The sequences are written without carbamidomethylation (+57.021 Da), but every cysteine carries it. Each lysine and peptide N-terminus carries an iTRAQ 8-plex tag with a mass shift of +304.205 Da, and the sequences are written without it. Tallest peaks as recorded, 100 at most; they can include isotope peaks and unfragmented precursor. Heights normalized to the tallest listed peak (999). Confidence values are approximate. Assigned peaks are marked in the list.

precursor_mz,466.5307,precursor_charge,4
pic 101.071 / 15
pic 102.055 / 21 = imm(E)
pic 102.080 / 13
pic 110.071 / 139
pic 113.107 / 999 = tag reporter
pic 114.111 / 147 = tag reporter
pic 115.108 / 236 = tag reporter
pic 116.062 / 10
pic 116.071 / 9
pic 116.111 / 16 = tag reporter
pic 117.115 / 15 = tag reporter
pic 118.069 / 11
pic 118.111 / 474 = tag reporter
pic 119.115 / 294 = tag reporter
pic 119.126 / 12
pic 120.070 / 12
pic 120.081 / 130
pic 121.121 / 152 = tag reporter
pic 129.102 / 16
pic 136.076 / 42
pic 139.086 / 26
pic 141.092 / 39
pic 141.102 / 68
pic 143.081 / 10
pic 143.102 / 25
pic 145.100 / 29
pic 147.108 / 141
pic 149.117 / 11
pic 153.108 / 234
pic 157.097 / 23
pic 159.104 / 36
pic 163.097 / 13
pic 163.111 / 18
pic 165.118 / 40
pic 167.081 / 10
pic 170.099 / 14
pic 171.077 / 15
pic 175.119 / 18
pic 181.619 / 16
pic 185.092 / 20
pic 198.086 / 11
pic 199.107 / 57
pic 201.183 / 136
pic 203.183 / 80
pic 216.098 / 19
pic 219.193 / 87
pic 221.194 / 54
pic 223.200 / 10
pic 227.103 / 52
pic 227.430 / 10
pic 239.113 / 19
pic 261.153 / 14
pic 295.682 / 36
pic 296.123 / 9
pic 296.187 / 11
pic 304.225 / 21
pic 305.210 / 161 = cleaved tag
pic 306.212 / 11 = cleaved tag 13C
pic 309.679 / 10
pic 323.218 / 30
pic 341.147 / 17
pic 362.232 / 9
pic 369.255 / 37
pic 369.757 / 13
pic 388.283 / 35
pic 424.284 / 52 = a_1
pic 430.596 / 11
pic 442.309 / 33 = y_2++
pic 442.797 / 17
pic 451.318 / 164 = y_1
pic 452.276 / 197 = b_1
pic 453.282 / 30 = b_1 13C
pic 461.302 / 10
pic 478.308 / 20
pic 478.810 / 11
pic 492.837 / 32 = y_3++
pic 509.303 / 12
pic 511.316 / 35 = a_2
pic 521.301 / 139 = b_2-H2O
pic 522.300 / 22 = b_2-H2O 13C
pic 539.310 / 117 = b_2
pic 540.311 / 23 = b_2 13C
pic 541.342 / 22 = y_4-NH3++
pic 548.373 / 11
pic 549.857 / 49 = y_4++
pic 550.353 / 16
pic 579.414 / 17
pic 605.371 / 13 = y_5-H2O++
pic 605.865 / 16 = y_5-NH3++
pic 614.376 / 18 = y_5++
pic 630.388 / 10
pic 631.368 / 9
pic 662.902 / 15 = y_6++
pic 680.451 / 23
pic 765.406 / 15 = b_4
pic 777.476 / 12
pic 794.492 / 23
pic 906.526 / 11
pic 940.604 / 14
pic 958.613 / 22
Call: FSPENTKK
Posterior probability: 99%
Calculated mass: 1862.1030 Da | Precursor mass error: -5.0 ppm | Backbone bonds with an ion: 7 of 7 | Taxon: Capra hircus | Precursor neutral mass: 1862.094 Da

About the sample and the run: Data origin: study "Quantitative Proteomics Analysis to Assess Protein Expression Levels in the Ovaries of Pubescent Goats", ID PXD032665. The sample originates from Capra hircus. The protein sample was treated with trypsin for digestion. Measured on Q Exactive HF.